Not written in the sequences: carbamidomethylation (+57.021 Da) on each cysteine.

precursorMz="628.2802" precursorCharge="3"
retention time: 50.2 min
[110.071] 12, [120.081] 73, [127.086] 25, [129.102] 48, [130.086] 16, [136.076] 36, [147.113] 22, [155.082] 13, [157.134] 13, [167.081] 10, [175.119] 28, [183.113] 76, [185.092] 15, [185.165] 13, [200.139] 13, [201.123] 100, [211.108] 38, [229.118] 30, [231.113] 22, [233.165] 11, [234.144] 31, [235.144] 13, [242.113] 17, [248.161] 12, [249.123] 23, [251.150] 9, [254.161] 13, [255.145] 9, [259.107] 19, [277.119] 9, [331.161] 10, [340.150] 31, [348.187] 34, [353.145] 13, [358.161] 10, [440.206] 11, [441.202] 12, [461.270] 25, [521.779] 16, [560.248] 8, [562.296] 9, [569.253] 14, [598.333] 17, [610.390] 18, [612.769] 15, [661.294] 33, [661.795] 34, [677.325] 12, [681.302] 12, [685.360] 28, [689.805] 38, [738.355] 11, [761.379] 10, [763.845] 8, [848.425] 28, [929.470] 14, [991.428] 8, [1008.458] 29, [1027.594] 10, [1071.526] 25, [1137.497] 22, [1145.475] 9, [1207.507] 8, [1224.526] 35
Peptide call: EVEFGPSECYSHLNSK
ID confidence: almost certain, 99%
PTMs: only the fixed ones | Calculated mass: 1881.8203 Da | Share of listed intensity explained: 70% | Backbone bonds with an ion: 14 of 15 | Protein match: Disintegrin and metalloproteinase domain-containing protein 2 (ADAM2, Q99965) | Residues: 503-518 | Species: Homo sapiens | Observed mass: 1881.819 Da | Stretches of unproven order: E1-V2
Marked peaks:
110.071 → imm. H
120.081 → imm. F
127.086 → int GP-CO
129.102 → y1-H2O
130.086 → y1-NH3
136.076 → imm. Y
147.113 → y1
155.082 → int GP
167.081 → int PS-H2O
185.092 → int PS
201.123 → a2
211.108 → b2-H2O
229.118 → b2
234.144 → y2
242.113 → int GPS
249.123 → int EF-CO
251.150 → int HL
259.107 → int EF-H2O
277.119 → int EF
331.161 → y3-NH3
340.150 → b3-H2O
348.187 → y3
358.161 → b3
461.270 → y4
560.248 → y9-H2O++
569.253 → y9++
598.333 → y5
612.769 → y10++
661.294 → y11++
661.795 → y11++ M+1
685.360 → y6
689.805 → y12++
848.425 → y7
991.428 → y8-NH3
1008.458 → y8
1137.497 → y9
1207.507 → y10-NH3
1224.526 → y10

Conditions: Material from Homo sapiens was analysed. Protease for the digest: trypsin. Fragmented by HCD.